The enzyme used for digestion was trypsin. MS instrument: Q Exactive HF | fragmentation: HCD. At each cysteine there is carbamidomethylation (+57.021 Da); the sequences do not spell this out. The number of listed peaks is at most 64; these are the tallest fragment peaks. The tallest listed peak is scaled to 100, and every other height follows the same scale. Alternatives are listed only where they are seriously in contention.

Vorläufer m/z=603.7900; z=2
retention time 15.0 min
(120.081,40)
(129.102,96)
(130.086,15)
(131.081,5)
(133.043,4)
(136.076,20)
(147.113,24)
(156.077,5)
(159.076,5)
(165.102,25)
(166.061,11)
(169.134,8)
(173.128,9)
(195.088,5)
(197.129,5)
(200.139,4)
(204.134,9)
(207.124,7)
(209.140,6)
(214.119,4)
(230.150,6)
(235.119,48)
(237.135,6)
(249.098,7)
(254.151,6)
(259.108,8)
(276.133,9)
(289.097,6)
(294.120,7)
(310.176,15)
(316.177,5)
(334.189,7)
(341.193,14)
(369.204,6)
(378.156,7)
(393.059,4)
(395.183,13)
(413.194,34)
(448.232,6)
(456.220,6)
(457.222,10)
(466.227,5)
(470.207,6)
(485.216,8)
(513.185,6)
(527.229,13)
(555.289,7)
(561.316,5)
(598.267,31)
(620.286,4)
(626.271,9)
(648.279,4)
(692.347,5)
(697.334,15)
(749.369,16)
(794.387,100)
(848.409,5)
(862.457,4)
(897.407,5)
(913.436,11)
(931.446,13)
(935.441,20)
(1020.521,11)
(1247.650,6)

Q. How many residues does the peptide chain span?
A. The peptide has 10 residues.

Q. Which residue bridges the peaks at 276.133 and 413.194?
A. The gap comes to 137.061. The residue that fits is histidine (H), residue mass 137.059.

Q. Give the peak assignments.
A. y1 at 147.113, y2 at 310.176, y3 at 470.207, y4 at 527.229, y5 at 598.267, y6 at 697.334, y7 at 794.387, y8 at 931.446, y8(2+) at 466.227, b2 at 276.133, b3 at 413.194, b8 at 897.407, y1-H2O at 129.102, y1-NH3 at 130.086, b2-NH3 at 259.108, b3-H2O at 395.183, int PV-CO at 169.134, int PV at 197.129, int HP-CO at 207.124, int HP at 235.119, int AGC at 289.097, int HPV at 334.189, int PVAGC at 485.216, int PVAGCY at 648.279, imm(F) at 120.081, imm(C(cam)) at 133.043, imm(Y) at 136.076

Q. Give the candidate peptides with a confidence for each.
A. FQHPVAGCYK
Conf.: high, 99%
Close rivals: -
Apparently also in the isolation window: TKPHVNIGTIGHVDHGK (3+, m/z 604.00): y2 at 204.134, b2 at 230.150, y3 at 341.193, y4 at 456.220, y5 at 555.289, y6 at 692.347, y7 at 749.369, y8 at 862.457, y10 at 1020.521, y12 at 1247.650